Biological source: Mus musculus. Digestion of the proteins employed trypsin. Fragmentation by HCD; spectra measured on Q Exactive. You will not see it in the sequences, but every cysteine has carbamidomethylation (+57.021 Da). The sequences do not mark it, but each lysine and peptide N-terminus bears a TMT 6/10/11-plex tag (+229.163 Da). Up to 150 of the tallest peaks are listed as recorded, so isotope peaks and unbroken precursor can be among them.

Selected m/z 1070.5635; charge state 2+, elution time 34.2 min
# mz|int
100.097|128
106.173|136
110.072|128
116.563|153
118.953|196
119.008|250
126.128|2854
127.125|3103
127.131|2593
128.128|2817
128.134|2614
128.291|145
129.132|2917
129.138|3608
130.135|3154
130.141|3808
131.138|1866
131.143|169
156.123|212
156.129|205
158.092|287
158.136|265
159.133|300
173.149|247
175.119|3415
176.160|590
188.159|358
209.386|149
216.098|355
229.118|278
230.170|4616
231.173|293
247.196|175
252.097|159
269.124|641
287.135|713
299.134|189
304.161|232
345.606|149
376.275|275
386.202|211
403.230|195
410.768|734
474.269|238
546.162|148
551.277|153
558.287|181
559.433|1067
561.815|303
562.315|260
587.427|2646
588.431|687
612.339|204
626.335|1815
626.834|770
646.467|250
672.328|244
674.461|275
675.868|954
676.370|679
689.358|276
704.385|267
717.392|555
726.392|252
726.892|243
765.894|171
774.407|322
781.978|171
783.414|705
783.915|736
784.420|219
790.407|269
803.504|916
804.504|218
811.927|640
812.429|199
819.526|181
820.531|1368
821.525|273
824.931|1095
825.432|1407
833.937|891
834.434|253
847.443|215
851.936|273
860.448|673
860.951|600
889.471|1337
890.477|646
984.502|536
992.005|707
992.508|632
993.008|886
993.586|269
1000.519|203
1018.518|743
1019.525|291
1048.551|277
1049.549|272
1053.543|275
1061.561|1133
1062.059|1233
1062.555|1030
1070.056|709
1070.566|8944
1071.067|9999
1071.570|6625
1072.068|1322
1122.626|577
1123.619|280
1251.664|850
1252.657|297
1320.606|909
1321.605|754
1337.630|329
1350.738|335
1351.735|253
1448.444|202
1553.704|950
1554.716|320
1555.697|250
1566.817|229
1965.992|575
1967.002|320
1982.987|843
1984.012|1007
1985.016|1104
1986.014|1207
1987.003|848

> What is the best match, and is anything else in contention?
KSEW[+3.9949]EEVTNTAVER [90%]

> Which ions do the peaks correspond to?
1071.067  precursor^2 iso1
1070.566  precursor^2
1071.570  precursor^2 iso2
230.170  cleaved tag
130.141  tag reporter
129.138  tag reporter
175.119  y1
130.135  tag reporter
127.125  tag reporter
129.132  tag reporter
126.128  tag reporter
128.128  tag reporter
587.427  b1
128.134  tag reporter
127.131  tag reporter
131.138  tag reporter
825.432  b10-NH3^2
889.471  y8
1072.068  precursor^2 iso3
1062.059  precursor-H2O^2 iso1
1061.561  precursor-H2O^2
824.931  b10-H2O^2
559.433  a1
1062.555  precursor-H2O^2 iso2
675.868  b7^2
1553.704  y13
803.504  b3
1320.606  y11-NH3
833.937  b10^2
1251.664  b6
1321.605  y11-NH3 iso1
1018.518  y9
783.915  b9^2 iso1
287.135  y2-NH3
783.414  b9^2
588.431  b1 iso1
676.370  b7^2 iso1
860.448  b11-H2O^2
890.477  y8 iso1
860.951  b11-H2O^2 iso1
1122.626  b5
717.392  b8-H2O^2
216.098  TN internal
1350.738  b7
1337.630  y11
774.407  b9-H2O^2
1554.716  y13 iso1
1252.657  b6 iso1
231.173  cleaved tag iso1
1019.525  y9 iso1
158.092  y1-NH3
229.118  EV internal
689.358  y6
674.461  b2
993.586  b4
790.407  y7
834.434  b10^2 iso1
1351.735  b7 iso1
726.392  b8^2
646.467  a2
672.328  y6-NH3
726.892  b8^2 iso1
474.269  y4
304.161  y2
784.420  b9^2 iso2
804.504  b3 iso1
386.202  y3-NH3
403.230  y3
558.287  y5-NH3
131.143  tag reporter

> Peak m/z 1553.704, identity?
m/z 1553.704 is due to y13, that is, the last 13 residues (SEWEEVTNTAVER), charge 1+.